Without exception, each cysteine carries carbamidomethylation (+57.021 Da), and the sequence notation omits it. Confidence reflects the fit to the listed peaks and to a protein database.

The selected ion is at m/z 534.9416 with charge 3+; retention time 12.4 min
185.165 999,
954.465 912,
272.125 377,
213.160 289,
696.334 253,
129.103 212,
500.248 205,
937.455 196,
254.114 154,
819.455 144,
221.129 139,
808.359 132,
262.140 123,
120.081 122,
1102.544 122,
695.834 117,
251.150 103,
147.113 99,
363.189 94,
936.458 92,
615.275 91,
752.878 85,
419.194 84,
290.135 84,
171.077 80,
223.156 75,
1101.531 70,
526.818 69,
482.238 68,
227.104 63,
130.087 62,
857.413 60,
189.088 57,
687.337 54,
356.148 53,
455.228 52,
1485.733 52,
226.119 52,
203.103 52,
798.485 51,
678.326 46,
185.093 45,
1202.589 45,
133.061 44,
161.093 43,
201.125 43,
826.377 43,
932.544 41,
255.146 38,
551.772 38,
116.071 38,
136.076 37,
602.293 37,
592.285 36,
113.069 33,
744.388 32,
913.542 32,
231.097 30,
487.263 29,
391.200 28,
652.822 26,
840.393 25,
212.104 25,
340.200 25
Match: VLSTTFPNKDHTDK
Match probability: 99%
Precursor error: -1.2 ppm | Intensity explained: 66% | Cleavages seen: 10 of 13 | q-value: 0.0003 | Source protein: UBX domain-containing protein 1 (SMACR_03176, A0A8S8ZYP6) | Order taken from the database: V1-L2, S3-T4, N8-K9
Annotation: 147.113 is y1; 262.140 is y2; 363.189 is y3; 500.248 is y4; 615.275 is y5; 857.413 is y7; 954.465 is y8; 1101.531 is y9; 1202.589 is y10; 695.834 is y12^2; 213.160 is b2; 129.103 is y1-H2O; 130.087 is y1-NH3; 482.238 is y4-H2O; 840.393 is y7-NH3; 936.458 is y8-H2O; 1485.733 is y13-H2O; 185.165 is a2; 161.093 is int. ST-CO; 171.077 is int. ST-H2O; 185.093 is int. TT-H2O; 189.088 is int. ST; 201.125 is int. LS; 203.103 is int. TT; 212.104 is int. PN; 272.125 is int. STT-H2O; 290.135 is int. STT; 340.200 is int. PNK; 455.228 is int. PNKD; 592.285 is int. PNKDH; 120.081 is F immonium

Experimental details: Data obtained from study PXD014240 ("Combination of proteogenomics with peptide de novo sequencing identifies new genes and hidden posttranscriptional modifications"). Sample species: Sordaria macrospora. Conditions of this sample: strain: R19027 (wild type); genotype: wild type; genome: PRJNA391581; material: mycelium; time: 7 days; medium: BMM liquid medium; method: trypsin digestion, pH 8. The protease used was trypsin.